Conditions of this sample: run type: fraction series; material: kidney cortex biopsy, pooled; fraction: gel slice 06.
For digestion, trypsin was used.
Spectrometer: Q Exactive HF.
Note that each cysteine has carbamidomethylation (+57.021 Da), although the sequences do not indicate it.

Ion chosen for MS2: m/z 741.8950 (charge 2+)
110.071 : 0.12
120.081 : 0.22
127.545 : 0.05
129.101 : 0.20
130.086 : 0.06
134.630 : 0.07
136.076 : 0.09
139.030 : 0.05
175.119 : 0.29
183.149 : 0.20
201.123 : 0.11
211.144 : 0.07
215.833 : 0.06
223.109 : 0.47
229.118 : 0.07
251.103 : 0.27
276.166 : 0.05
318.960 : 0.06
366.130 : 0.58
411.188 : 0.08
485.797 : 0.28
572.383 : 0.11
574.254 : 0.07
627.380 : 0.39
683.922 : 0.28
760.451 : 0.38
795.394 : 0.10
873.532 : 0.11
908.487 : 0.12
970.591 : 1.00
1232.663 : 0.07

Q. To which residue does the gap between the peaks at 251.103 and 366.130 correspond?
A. A residue mass of 115.027, that of aspartate (D), matches the observed gap of 115.027.

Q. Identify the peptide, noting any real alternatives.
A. SYDFPIGMGIVKR (prob. 99%)

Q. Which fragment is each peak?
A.
120.08: imm. F
136.08: imm. Y
175.12: y1
183.15: internal PI-CO
211.14: internal PI
223.11: a2
251.10: b2
366.13: b3
485.80: y9^2
572.38: y5
760.45: y7
873.53: y8
970.59: y9

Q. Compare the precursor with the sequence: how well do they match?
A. The m/z calculates to 741.8923, so the error is +3.6 ppm.

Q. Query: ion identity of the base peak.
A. The identity of the m/z 970.591 peak is y9: the last 9 residues (PIGMGIVKR), charge 1+.